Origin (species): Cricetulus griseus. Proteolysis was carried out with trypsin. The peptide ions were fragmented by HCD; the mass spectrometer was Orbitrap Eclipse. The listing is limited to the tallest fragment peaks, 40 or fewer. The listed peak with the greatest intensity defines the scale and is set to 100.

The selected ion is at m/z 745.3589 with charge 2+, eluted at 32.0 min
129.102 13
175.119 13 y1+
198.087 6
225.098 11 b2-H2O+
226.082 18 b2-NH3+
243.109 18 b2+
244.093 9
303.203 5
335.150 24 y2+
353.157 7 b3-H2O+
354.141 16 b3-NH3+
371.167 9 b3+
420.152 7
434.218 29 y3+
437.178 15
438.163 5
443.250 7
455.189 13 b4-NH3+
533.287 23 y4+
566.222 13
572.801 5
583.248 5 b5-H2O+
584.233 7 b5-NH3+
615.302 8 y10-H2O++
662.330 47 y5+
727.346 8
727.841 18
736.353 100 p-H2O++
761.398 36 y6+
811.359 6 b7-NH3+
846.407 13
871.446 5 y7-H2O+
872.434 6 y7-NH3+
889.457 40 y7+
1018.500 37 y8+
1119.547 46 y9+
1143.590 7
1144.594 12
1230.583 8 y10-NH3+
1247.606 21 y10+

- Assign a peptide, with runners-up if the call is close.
  QNQTEQVEVVC(cam)R - 99%

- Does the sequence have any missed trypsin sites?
  Missed cleavages: none.